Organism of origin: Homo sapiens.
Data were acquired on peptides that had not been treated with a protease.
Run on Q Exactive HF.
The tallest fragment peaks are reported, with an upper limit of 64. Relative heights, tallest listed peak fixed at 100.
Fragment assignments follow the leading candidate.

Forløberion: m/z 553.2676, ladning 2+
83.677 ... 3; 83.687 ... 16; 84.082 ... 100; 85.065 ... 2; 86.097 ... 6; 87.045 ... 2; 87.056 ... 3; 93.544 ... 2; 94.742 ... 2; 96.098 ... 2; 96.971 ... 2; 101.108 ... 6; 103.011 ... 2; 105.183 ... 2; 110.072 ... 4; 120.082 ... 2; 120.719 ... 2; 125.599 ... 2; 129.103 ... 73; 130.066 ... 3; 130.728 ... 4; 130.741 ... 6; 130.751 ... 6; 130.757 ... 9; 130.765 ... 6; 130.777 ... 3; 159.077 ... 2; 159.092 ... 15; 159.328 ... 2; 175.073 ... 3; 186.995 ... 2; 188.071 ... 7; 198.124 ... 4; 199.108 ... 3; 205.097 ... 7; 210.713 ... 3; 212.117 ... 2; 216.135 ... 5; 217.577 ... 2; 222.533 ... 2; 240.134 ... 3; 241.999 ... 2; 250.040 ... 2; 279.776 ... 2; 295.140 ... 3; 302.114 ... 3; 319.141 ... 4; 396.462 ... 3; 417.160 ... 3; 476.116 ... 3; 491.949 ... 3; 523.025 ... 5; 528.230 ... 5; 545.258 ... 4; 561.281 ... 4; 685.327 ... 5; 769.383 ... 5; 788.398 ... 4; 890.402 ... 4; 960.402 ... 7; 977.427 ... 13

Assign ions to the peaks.
immonium K-NH3 = 84.082, immonium N = 87.056, a1 = 101.108, immonium W = 159.092, b2-H2O = 198.124, b2-NH3 = 199.108, y1 = 205.097, b2 = 216.135, y2-NH3 = 302.114, y2 = 319.141, SAEE internal = 417.160, b5-NH3 = 528.230, b5 = 545.258, y4 = 561.281, b7-H2O = 769.383, y7 = 890.402, y8-NH3 = 960.402, y8 = 977.427

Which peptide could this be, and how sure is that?
KSAEEKNNW [0.99]

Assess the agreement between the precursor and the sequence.
Computed m/z 553.2673, giving +0.6 ppm error.

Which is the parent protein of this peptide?
Son of sevenless homolog 1 (SOS1, Q07889), residues 529 to 537; the same sequence is also encoded elsewhere (other genes: 1).

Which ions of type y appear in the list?
y1, y2, y4, y7 and y8.